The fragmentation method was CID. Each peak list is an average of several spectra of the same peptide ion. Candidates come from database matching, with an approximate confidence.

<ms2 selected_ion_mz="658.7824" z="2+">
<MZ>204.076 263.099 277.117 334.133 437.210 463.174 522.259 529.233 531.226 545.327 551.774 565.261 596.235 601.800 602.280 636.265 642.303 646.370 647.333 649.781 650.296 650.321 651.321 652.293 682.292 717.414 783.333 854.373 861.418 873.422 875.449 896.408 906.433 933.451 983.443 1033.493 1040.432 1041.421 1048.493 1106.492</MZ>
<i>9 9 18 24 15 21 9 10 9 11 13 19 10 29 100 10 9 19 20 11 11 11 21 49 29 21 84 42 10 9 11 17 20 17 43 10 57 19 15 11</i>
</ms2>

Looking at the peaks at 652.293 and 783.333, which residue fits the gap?
The gap comes to 131.040. The residue that fits is methionine (M), residue mass 131.040.

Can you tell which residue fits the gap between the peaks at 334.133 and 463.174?
The spacing of 129.041 matches glutamate (E), whose residue mass is 129.043.

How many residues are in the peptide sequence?
Length: 12 residues.

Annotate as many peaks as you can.
m/z 437.210: y3+ +FDR
m/z 565.261: y5+ +GA
m/z 652.293: y6+ +S
m/z 783.333: y7+ +M
m/z 854.373: y8+ +A
m/z 1040.432: y10+ +GE
m/z 277.117: b2+ +FE
m/z 334.133: b3+ +G
m/z 463.174: b4+ +E
m/z 649.781: precursor-H2O++
m/z 263.099: int FD
m/z 1041.421: y10+ isotope

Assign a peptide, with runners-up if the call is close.
FEGEAMSGAFDR
Match probability: 99%
Alternative assignments: none close

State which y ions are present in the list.
y3, y5, y6, y7, y8 and y10.

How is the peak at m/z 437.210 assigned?
The ion observed at m/z 437.210 is y3+. It represents the last 3 residues (FDR), charge 1+.

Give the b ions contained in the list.
b2, b3 and b4.